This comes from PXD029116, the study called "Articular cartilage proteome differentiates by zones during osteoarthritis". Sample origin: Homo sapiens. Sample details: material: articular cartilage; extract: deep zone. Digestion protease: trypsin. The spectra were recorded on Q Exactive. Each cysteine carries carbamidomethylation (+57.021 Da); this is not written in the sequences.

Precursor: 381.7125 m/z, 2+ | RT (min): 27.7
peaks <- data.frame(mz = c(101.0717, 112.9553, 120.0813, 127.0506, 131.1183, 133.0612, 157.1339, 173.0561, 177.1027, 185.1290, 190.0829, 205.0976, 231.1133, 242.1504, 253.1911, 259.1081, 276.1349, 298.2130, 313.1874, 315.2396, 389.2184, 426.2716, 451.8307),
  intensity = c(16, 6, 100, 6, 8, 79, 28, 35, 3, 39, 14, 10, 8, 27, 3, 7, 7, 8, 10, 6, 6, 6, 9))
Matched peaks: 133.0612 -> y1+ | 190.0829 -> y2+ | 185.1290 -> b2+ | 298.2130 -> b3+ | 426.2716 -> b4+ | 173.0561 -> y2-NH3+ | 157.1339 -> a2+ | 177.1027 -> int(FG-CO) | 205.0976 -> int(FG) | 242.1504 -> int(IQ) | 276.1349 -> int(QF) | 313.1874 -> int(AIQ) | 389.2184 -> int(IQF) | 101.0717 -> immonium Q | 120.0813 -> immonium F
Peptide call: LAIQFGN
How sure: 0.98
PTMs: none | Chemical formula: C35H55N9O10 | Precursor mass error: +4.3 ppm | Bonds covered: 5 of 6 | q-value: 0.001 | From protein: Biglycan (BGN, P21810)